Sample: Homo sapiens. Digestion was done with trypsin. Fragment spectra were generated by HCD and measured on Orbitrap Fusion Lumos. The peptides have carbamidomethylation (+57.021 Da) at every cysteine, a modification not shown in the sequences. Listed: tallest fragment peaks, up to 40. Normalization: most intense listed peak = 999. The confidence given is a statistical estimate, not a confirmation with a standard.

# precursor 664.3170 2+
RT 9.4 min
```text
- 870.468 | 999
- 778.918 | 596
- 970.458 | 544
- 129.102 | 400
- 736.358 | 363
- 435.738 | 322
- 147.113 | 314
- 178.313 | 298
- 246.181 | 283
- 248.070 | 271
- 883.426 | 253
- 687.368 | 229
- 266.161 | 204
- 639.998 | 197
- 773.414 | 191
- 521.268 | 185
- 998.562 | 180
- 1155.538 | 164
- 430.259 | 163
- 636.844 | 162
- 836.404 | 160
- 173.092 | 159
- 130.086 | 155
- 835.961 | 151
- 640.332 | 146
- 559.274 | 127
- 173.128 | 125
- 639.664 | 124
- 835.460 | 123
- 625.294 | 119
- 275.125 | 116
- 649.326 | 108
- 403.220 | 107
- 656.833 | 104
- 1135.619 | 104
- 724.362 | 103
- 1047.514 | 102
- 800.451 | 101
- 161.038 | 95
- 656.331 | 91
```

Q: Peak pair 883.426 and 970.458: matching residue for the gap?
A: The distance between the peaks is 87.032, which fits the residue mass of serine (S), 87.032.

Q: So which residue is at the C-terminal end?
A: R, arginine.

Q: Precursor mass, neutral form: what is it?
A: 1326.619 Da, obtained as 2 × (m/z − 1.00728).

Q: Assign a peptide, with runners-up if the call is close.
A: ATGQSFSQGTTSR (0.99)

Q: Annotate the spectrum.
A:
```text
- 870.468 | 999 unassigned
- 778.918 | 596 unassigned
- 970.458 | 544 y9
- 129.102 | 400 unassigned
- 736.358 | 363 y7
- 435.738 | 322 unassigned
- 147.113 | 314 unassigned
- 178.313 | 298 unassigned
- 246.181 | 283 unassigned
- 248.070 | 271 unassigned
- 883.426 | 253 y8
- 687.368 | 229 unassigned
- 266.161 | 204 unassigned
- 639.998 | 197 unassigned
- 773.414 | 191 unassigned
- 521.268 | 185 y5
- 998.562 | 180 unassigned
- 1155.538 | 164 y11
- 430.259 | 163 unassigned
- 636.844 | 162 unassigned
- 836.404 | 160 unassigned
- 173.092 | 159 b2
- 130.086 | 155 unassigned
- 835.961 | 151 unassigned
- 640.332 | 146 unassigned
- 559.274 | 127 unassigned
- 173.128 | 125 unassigned
- 639.664 | 124 unassigned
- 835.460 | 123 unassigned
- 625.294 | 119 unassigned
- 275.125 | 116 unassigned
- 649.326 | 108 y6
- 403.220 | 107 unassigned
- 656.833 | 104 unassigned
- 1135.619 | 104 unassigned
- 724.362 | 103 unassigned
- 1047.514 | 102 unassigned
- 800.451 | 101 unassigned
- 161.038 | 95 unassigned
- 656.331 | 91 unassigned
```